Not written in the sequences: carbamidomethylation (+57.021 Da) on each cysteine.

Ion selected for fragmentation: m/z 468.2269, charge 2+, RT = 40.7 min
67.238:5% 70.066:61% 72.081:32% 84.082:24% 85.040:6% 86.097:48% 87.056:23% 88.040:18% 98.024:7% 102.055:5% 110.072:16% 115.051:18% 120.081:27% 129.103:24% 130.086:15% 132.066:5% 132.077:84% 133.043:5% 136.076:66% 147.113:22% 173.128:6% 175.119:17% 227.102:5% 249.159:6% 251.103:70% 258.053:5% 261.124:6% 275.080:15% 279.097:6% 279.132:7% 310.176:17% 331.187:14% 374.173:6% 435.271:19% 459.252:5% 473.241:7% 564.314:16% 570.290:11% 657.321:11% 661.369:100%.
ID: NCPEFIR, 0.90
PTMs: only the fixed ones
Molecular formula: C40H62N12O12S
Theoretical neutral mass: 934.4331 Da
Precursor mass error: +6.6 ppm
Matched intensity: 43%
Bonds covered: 4 of 6
Protein's organism: Drosophila melanogaster
Precursor neutral mass: 934.439 Da
Fragment ions:
* 661.37 = y5
* 70.07 = immonium P
* 86.10 = immonium L/I
* 120.08 = immonium F
* 87.06 = a1
* 435.27 = y3
* 175.12 = y1
* 564.31 = y4
* 275.08 = b2
* 331.19 = y5²⁺
* 374.17 = int. PEF
* 227.10 = int. PE
* 133.04 = immonium C(cam)
* 258.05 = b2-NH3
* 102.06 = immonium E

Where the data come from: The analysed material came from Drosophila melanogaster. Experimental condition: material: flight muscle. Cleavage enzyme: trypsin. Peptides were fragmented with HCD and the spectra were recorded on Q Exactive HF.